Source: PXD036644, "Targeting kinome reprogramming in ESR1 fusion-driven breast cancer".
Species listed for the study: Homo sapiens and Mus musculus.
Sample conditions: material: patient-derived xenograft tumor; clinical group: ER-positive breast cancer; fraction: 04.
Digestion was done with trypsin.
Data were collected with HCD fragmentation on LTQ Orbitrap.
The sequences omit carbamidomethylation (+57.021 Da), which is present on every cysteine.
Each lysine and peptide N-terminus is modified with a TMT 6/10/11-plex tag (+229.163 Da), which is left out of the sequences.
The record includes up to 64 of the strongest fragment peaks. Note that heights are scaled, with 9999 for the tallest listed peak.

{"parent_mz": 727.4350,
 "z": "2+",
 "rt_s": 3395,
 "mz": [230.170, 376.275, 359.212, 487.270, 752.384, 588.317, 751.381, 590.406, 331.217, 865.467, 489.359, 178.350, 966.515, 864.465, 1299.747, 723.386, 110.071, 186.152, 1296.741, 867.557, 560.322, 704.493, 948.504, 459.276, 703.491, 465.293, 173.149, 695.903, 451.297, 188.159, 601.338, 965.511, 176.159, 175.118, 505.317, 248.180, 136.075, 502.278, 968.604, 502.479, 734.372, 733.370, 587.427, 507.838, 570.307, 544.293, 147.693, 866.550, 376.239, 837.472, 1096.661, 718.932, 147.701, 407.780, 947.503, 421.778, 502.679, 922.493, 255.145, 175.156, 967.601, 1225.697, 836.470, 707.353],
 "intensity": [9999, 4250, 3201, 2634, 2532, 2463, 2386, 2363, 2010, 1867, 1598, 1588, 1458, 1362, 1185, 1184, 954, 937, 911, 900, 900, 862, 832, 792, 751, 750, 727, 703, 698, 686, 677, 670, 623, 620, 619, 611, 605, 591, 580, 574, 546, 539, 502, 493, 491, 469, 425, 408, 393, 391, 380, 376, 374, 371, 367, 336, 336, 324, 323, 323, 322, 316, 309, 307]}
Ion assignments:
* 230.170 = whole tag
* 376.275 = y_1
* 359.212 = b_1
* 487.270 = b_2
* 588.317 = b_3
* 751.381 = b_4
* 590.406 = y_3
* 331.217 = a_1
* 489.359 = y_2
* 864.465 = b_5
* 723.386 = a_4
* 560.322 = a_3
* 459.276 = a_2
* 703.491 = y_4
* 965.511 = b_6
* 136.075 = immonium Y
* 733.370 = b_4-H2O
* 570.307 = b_3-H2O
* 866.550 = y_5
* 947.503 = b_6-H2O
* 967.601 = y_6
* 836.470 = a_5
Candidate: EQTYITLK (99%)
Precursor error: -2.7 ppm | Bonds covered: 7 of 7 | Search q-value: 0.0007 | Neutral mass: 1452.855 Da | Specificity: one end was not made by the enzyme